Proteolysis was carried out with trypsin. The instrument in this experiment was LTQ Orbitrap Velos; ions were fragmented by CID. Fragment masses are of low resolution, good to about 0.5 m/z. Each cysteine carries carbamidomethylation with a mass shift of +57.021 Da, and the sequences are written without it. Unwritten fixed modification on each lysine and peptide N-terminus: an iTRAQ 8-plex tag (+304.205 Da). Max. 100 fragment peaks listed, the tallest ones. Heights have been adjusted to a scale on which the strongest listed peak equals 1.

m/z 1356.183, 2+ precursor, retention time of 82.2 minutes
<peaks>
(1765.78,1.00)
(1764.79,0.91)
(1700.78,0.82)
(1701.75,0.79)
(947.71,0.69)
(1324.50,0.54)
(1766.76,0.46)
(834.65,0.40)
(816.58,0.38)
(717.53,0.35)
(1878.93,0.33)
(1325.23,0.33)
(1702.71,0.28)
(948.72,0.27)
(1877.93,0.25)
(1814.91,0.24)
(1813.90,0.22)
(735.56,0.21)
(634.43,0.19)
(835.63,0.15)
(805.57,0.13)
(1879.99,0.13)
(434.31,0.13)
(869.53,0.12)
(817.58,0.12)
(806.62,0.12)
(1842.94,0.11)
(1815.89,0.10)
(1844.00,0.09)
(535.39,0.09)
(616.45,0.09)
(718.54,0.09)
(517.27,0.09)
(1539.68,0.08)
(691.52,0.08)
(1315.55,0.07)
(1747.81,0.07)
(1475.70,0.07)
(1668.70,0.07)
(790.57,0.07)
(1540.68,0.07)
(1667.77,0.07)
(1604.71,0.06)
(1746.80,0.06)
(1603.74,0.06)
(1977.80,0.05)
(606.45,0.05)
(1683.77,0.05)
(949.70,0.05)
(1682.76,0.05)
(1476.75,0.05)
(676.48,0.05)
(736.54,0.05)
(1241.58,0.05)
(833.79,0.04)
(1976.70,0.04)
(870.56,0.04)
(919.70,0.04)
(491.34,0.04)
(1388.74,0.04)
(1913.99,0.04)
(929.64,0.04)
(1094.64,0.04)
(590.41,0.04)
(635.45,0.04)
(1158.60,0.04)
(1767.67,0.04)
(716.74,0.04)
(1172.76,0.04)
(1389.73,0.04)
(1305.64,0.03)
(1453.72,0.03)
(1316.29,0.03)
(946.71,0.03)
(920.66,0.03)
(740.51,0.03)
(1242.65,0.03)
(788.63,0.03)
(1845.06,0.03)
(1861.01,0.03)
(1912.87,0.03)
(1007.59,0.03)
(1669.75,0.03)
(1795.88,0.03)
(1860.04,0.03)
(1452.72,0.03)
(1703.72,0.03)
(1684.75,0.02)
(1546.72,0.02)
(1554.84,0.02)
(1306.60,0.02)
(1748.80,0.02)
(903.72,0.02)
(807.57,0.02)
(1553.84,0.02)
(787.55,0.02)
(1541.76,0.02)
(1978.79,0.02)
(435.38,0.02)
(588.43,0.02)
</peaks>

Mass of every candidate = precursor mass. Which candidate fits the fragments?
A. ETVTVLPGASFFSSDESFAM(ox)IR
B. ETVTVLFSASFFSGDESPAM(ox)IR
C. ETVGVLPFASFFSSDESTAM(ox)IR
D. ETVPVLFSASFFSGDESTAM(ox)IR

Option A, ETVTVLPGASFFSSDESFAM(ox)IR.

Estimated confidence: 99%
Labelled peaks: 740.51 is y6+; 869.53 is y7+; 1158.60 is y10+; 1305.64 is y11+; 1452.72 is y12+; 1539.68 is y13+; 1667.77 is y15+; 1764.79 is y16+; 1877.93 is y17+; 434.31 is b1+; 535.39 is b2+; 634.43 is b3+; 735.56 is b4+; 947.71 is b6+; 1172.76 is b9+; 1553.84 is b12+; 1842.94 is b15+; 1746.80 is y16-H2O+; 1747.81 is y16-NH3+; 517.27 is b2-H2O+; 616.45 is b3-H2O+; 717.53 is b4-H2O+; 816.58 is b5-H2O+; 929.64 is b6-H2O+; 606.45 is a3+; 919.70 is a6+; 834.65 is b5+ or y15++; 718.54 is b4-H2O+ isotope; 736.54 is b4+ isotope; 817.58 is b5-H2O+ isotope; 870.56 is y7+ isotope; 948.72 is b6+ isotope; 1306.60 is y11+ isotope; 1540.68 is y13+ isotope; 1554.84 is b12+ isotope; 1668.70 is y15+ isotope; 1748.80 is y16-NH3+ isotope; 1765.78 is y16+ isotope; 1844.00 is b15+ isotope; 1878.93 is y17+ isotope